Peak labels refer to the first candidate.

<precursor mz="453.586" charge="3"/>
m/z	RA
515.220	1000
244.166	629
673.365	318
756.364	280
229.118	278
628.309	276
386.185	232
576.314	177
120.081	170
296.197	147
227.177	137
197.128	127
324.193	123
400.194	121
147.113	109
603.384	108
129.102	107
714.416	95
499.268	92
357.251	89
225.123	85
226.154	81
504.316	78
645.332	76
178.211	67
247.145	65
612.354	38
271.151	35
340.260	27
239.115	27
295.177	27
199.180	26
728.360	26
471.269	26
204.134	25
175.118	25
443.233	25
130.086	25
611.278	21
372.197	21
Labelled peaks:
120.08 → immonium F
129.10 → y1-18
130.09 → y1-17
147.11 → y1
226.15 → y2-18
229.12 → internal-DL
244.17 → y2
247.15 → internal-VF
271.15 → b2
357.25 → y3
372.20 → a3
400.19 → b3
504.32 → y4
515.22 → b4
603.38 → y5
611.28 → b5-17
628.31 → b5
714.42 → y6-17
756.36 → b6
Peptide candidates: {"RNEDLQVFIPK": "firm, 99%"}
PTMs: none
Theoretical neutral mass: 1357.7354 Da
Intensity explained: 66%
Bond coverage: 9 of 10
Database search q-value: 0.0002

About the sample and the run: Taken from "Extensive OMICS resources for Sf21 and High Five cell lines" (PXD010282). Species listed for the study: Spodoptera frugiperda and Trichoplusia ni. Experimental condition: strain: High Five; material: cells; extract: tryptic peptides, high pH reversed-phase prefractionated; method: MaxQuant Andromeda peak list, HCD FTMS. The digesting enzyme was trypsin. Processing: isotope clusters collapsed and converted to charge 1; other peaks left as measured.